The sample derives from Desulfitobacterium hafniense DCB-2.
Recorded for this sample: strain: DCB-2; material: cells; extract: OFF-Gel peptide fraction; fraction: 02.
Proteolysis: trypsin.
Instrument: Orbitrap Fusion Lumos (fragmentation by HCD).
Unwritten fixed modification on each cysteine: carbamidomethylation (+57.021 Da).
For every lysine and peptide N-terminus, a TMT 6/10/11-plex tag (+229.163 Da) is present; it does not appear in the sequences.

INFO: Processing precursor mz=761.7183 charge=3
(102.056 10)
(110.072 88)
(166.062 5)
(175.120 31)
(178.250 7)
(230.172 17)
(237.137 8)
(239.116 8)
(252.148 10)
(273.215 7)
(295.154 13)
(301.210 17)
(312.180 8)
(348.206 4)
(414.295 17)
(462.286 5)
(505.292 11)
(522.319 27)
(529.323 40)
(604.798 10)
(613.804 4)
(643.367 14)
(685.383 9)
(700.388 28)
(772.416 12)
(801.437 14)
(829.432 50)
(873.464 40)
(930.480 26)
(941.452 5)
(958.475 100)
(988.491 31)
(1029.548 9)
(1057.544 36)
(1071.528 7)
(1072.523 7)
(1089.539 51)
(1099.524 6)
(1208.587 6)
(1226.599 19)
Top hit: AIDNGEEVHTDTSYPIHR (secure)
Molecular formula: C95[13C]4H152N27[15N]O34
Error: +8.8 ppm
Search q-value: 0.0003
Species: Desulfitobacterium hafniense
Assignments:
(102.056 10) (imm. E)
(110.072 88) (imm. H)
(166.062 5) (unassigned)
(175.120 31) (y1)
(178.250 7) (unassigned)
(230.172 17) (whole tag)
(237.137 8) (int(VH))
(239.116 8) (int(HT))
(252.148 10) (unassigned)
(273.215 7) (a1)
(295.154 13) (y2-NH3)
(301.210 17) (b1)
(312.180 8) (y2)
(348.206 4) (int(PIH))
(414.295 17) (b2)
(462.286 5) (unassigned)
(505.292 11) (y4-NH3)
(522.319 27) (y4)
(529.323 40) (b3)
(604.798 10) (y10-H2O++)
(613.804 4) (y10++)
(643.367 14) (b4)
(685.383 9) (y5)
(700.388 28) (b5)
(772.416 12) (y6)
(801.437 14) (a6)
(829.432 50) (b6)
(873.464 40) (y7)
(930.480 26) (a7)
(941.452 5) (b7-NH3)
(958.475 100) (b7)
(988.491 31) (y8)
(1029.548 9) (a8)
(1057.544 36) (b8)
(1071.528 7) (y9-H2O)
(1072.523 7) (y9-NH3)
(1089.539 51) (y9)
(1099.524 6) (unassigned)
(1208.587 6) (y10-H2O)
(1226.599 19) (y10)